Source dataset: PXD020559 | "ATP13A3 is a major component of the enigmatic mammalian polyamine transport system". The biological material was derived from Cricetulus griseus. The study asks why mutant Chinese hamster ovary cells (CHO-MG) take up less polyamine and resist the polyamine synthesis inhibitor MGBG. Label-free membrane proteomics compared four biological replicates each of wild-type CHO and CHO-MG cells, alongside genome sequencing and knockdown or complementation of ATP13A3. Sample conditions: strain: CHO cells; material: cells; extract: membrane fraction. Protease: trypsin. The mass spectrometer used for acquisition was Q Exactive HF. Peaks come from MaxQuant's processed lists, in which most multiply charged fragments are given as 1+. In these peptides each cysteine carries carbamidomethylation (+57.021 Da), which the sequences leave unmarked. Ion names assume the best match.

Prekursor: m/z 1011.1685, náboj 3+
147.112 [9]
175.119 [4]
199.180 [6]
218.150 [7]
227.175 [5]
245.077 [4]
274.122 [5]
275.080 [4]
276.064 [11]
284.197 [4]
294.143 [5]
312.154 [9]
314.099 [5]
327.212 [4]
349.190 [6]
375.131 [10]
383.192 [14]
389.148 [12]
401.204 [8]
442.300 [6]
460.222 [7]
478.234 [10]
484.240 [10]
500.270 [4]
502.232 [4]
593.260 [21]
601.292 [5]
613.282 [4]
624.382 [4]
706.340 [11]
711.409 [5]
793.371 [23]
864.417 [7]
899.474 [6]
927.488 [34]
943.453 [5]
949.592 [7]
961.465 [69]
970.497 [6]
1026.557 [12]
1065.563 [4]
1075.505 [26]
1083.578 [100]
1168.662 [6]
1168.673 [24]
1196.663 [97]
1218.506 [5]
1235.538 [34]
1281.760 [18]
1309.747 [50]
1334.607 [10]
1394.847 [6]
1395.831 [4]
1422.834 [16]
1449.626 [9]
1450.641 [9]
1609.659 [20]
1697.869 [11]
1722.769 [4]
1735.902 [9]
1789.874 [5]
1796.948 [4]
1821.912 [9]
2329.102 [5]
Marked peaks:
147.112	y1
199.180	int(II-CO)
218.150	y2
227.175	int(II)
245.077	int(DE)
274.122	int(IC)
275.080	int(CN)
276.064	int(CD)
284.197	int(GII)
327.212	b3
349.190	y3
375.131	int(CDV)
389.148	int(ICD)
460.222	y4-H2O
478.234	y4
484.240	int(PASLD)
502.232	int(IICD)
593.260	y5
613.282	int(PASLDE)
624.382	b6
706.340	y6
711.409	b7
793.371	y7
864.417	y8
927.488	b9
943.453	y9-H2O
961.465	y9
1026.557	b10
1065.563	b11-H2O
1075.505	y10
1083.578	b11
1168.662	a12
1196.663	b12
1218.506	y11-NH3
1235.538	y11
1309.747	b13
1334.607	y12
1422.834	b14
1449.626	y13
1450.641	y13 M+1
1609.659	y14
1697.869	b16
1796.948	b17
Assignment: LGRPSLSSEVGIIICDVCNPASLDEMAK (99%)
Mods: only the fixed ones
Elemental formula: C127H215N35O44S3
Theoretical neutral mass: 3030.4824 Da
Mass error: +0.4 ppm
Cleavages seen: 22 of 27
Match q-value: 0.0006
Protein: Saccharopine dehydrogenase-like oxidoreductase (Sccpdh, A0A3L7HIG1)
Species: Cricetulus griseus
Observed mass: 3030.484 Da
Order not fixed by the main ion series: L1-R3, P4-L6, S8-E9